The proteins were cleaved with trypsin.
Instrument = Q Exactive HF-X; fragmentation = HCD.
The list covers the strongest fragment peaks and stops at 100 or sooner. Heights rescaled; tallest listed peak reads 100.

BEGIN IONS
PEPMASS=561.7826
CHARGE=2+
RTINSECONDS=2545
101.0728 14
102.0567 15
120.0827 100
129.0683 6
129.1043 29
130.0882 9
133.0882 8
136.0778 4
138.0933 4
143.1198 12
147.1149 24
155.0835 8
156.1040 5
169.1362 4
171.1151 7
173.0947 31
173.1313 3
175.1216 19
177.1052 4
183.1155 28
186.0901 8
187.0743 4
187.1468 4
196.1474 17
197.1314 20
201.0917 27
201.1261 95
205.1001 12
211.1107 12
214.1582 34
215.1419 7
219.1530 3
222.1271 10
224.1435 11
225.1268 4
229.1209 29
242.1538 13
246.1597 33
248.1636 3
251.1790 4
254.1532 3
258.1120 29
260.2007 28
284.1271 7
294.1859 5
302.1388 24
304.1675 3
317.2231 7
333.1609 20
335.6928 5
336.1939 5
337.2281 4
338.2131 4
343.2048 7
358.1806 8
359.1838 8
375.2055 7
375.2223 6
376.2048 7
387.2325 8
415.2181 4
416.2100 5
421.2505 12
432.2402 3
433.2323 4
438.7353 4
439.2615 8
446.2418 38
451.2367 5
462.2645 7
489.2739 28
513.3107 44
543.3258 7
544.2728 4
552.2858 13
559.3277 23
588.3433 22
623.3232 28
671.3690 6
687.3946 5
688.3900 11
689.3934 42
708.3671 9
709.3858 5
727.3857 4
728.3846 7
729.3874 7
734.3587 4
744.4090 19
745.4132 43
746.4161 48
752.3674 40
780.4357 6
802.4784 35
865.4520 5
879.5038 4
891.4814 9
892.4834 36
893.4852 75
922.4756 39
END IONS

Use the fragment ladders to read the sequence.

From precursor m/z 561.7826 and charge 2+, the neutral mass comes to 1121.551 Da.

The y ladder begins at 19.018 (water plus a proton) and is read from the C-terminus:
y1 175.1216: +156.1038 = R
y2 304.1675: +129.0459 = E
y3 451.2367: +147.0692 = F
y4 552.2858: +101.0491 = T
y5 623.3232: +71.0374 = A
y6 752.3674: +129.0442 = E
y7 865.4520: +113.0846 = L/I
y8 922.4756: +57.0236 = G
Remaining mass between the last y ion and MH+: 200.08 = tentatively A + E, order unknown

b ladder (N-terminus first), start = proton (1.007):
b2 201.0917: +200.0844 = tentatively A + E, order unknown
b3 258.1120: +57.0203 = G

So far the sequence reads [200.0844]GLEATFER, with masses in place of the unread parts. L = Leu or Ile.

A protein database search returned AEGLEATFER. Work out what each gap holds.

200.0844 = AE (calculated 200.080)
Calculated mass 1121.535 Da; observed 1121.551 Da.

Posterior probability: 99%
Peak assignments:
102.06 imm(E)
120.08 imm(F)
173.09 a2+
175.12 y1+
201.09 b2+
258.11 b3+
284.13 internal EAT-H2O
302.14 internal EAT
304.17 y2+
433.23 y7++
451.24 y3+
552.29 y4+
623.32 y5+
734.36 y6-H2O+
752.37 y6+
865.45 y7+
922.48 y8+